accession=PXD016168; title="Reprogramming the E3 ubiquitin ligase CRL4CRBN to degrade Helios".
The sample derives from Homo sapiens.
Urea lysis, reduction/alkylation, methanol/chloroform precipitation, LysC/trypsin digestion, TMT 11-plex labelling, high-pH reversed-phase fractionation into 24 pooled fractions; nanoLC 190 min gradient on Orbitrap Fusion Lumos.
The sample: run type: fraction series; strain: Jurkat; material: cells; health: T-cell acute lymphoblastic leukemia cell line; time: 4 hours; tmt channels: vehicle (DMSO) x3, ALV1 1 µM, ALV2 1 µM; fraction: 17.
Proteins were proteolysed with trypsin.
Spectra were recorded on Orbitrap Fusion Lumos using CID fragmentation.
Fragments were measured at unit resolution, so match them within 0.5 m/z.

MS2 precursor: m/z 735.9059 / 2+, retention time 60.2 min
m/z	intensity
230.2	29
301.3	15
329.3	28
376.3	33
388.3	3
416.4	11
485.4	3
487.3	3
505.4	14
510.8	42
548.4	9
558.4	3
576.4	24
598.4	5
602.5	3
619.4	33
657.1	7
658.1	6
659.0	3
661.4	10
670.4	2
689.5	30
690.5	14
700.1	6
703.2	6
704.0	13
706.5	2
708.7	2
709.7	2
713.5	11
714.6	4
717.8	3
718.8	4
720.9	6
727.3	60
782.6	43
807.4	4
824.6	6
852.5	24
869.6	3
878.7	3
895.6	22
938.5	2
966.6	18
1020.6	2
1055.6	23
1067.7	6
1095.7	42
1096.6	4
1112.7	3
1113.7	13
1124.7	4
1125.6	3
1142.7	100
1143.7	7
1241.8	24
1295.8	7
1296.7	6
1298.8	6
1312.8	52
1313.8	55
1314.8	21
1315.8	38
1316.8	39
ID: [TMT6plex]-VSC[Carbamidomethyl]LYNEK[TMT6plex]
Chance of being right: 99%
Modified residues: a TMT 6/10/11-plex tag on the N-terminus, carbamidomethylation on C3 and a TMT 6/10/11-plex tag on K8; Explained intensity: 58%; Backbone bonds with an ion: 7 of 7; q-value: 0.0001; Protein: RPA-related protein RADX (RADX, Q6NSI4); Position in protein: 134-141; Residues the ladder does not order: none
Explained peaks: y1 at 376.3, y2 at 505.4, y3 at 619.4, y4 at 782.6, y5 at 895.6, y6 at 1055.6, y7 at 1142.7, b1 at 329.3, b2 at 416.4, b3 at 576.4, b4 at 689.5, b5 at 852.5, b6 at 966.6, b7 at 1095.7, y2-18 at 487.3, y3-17 at 602.5, y7-18 at 1124.7, b3-18 at 558.4, a1 at 301.3, a2 at 388.3, a3 at 548.4, a4 at 661.4, a5 at 824.6, a7 at 1067.7, prec-18(2+) at 727.3, b4 13C at 690.5, b7 13C at 1096.6, y7 13C at 1143.7